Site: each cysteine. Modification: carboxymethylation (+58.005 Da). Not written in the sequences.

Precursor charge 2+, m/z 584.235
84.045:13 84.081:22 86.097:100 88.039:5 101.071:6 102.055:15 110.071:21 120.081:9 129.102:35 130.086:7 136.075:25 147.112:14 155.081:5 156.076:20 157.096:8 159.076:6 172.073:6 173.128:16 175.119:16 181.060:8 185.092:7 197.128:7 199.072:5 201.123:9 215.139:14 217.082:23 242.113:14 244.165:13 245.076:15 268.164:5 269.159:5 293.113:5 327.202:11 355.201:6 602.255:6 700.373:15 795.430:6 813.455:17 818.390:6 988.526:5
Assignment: DEGTYTCALH [more likely than not, 70%]
Neutral mass: 1166.455 Da
Annotation: 156.076: y1+, 269.159: y2+, 602.255: y5+, 245.076: b2+, 88.039: a1+, 217.082: a2+, 159.076: GT internal, 84.045: imm. E-H2O, 86.097: imm. L/I, 102.055: imm. E, 110.071: imm. H, 136.075: imm. Y

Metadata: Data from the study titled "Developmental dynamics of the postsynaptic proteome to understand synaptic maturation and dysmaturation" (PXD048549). Species in the dataset: Callithrix jacchus and Mus musculus. The sample: health: normal; time: adult; extract: postsynaptic density fraction. Digested with trypsin. Spectra from Q Exactive HF-X, fragmentation method HCD.